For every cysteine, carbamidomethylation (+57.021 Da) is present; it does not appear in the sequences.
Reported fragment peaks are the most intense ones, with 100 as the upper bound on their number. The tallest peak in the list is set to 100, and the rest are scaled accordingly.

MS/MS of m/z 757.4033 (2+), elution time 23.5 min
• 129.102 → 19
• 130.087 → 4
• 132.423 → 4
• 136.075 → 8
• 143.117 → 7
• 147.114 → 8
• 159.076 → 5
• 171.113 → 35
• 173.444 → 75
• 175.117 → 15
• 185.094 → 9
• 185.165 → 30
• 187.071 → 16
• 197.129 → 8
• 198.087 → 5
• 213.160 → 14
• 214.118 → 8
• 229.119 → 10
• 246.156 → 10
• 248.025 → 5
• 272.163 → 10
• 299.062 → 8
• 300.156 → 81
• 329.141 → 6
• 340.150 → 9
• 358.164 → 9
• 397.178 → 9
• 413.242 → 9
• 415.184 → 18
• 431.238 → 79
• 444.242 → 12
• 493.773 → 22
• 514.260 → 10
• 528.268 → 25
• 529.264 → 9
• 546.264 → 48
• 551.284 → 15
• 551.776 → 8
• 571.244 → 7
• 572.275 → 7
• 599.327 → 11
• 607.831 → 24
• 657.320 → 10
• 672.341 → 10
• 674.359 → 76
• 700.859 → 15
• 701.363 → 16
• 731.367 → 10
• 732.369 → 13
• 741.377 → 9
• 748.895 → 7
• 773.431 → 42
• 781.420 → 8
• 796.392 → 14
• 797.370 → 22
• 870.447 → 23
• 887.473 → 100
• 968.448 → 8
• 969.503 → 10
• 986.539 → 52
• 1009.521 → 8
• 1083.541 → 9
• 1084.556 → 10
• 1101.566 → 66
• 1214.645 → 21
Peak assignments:
ion	m/z
y1	175.117
y2	246.156
y4	431.238
y5	546.264
y6	674.359
y7	773.431
y8	887.473
y8^2	444.242
y9	986.539
y9^2	493.773
y10	1101.566
y10^2	551.284
y11	1214.645
y11^2	607.831
y12^2	672.341
y13^2	700.859
b2	171.113
b3	300.156
b4	413.242
b5	528.268
b7	741.377
y8-NH3	870.447
y9-NH3	969.503
y10-H2O	1083.541
a2	143.117
a3	272.163
parent-NH3^2	748.895
internal-GE-CO	159.076
internal-GE	187.071
internal-VN	214.118
internal-LD	229.119
internal-ELD-H2O	340.150
internal-ELD	358.164
internal-GELD	415.184
y13^2 isotope	701.363
ID: LGELDVNVKDGQAR - confident
Error: +1.6 ppm | Share of listed intensity explained: 71% | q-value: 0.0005 | Source protein: N-acetylglucosamine-6-phosphate deacetylase (nagA, D5RCG4) | Position in protein: 292-305 | Organism: Fusobacterium nucleatum

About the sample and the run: The sample was taken from Fusobacterium nucleatum subsp. nucleatum ATCC 23726. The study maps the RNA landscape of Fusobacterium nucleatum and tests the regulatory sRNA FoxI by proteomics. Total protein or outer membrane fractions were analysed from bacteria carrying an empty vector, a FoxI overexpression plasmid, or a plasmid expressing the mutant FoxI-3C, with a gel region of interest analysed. Sample details: strain: ATCC 23726. Enzyme: trypsin. Setup: Orbitrap Fusion, HCD.